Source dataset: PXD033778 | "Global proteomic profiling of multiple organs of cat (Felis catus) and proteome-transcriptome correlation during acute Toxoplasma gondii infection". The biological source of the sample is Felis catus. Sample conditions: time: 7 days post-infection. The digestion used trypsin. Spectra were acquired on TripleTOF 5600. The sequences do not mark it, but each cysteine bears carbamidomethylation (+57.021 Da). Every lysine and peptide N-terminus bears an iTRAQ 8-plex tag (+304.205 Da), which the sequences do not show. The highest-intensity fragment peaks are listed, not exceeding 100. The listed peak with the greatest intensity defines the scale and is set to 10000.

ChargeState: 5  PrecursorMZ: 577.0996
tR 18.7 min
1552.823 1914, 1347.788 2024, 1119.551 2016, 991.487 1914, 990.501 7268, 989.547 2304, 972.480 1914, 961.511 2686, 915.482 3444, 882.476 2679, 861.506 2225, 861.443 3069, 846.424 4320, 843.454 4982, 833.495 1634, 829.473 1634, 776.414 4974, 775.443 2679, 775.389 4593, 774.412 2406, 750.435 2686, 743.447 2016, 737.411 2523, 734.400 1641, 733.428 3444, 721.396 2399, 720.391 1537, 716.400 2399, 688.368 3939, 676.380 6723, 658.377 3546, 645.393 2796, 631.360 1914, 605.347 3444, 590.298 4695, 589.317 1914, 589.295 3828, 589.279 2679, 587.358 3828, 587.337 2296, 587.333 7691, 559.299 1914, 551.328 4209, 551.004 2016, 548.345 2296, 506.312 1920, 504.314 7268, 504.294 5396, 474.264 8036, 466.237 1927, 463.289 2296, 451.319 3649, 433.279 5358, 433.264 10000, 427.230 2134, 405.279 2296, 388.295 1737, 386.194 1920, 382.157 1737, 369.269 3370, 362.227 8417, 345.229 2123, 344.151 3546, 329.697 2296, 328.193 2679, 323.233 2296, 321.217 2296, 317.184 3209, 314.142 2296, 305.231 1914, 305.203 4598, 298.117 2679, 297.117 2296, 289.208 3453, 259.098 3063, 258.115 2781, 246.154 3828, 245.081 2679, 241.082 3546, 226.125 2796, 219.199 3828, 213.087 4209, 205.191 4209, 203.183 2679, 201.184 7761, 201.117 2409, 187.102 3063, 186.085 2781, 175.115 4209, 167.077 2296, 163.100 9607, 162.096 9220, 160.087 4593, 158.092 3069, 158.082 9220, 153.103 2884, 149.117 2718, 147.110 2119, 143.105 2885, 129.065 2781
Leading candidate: GAATAGQQEPDKESGASVDEVAR (99%)
Formula: C105[13C]14H197N35[15N]2O45
Precursor mass error: -2.0 ppm
Matched intensity: 32%
Source protein: Methionine aminopeptidase 2 (METAP2, A0ABI7ZX71)
Organism: Felis catus
Measured neutral mass: 2880.462 Da
Residues whose order the peaks leave open: E9-D11, K12-E13, S14-G15
Peak identities: 175.115 -> y1; 246.154 -> y2; 345.229 -> y3; 474.264 -> y4; 589.295 -> y5; 688.368 -> y6; 775.389 -> y7; 846.424 -> y8; 990.501 -> y10; 776.414 -> y12++; 362.227 -> b1; 433.264 -> b2; 504.314 -> b3; 605.347 -> b4; 676.380 -> b5; 733.428 -> b6; 989.547 -> b8; 158.092 -> y1-NH3; 328.193 -> y3-NH3; 972.480 -> y10-H2O; 587.337 -> b4-H2O; 658.377 -> b5-H2O; 843.454 -> b7-H2O; 405.279 -> a2; 314.142 -> GQQ internal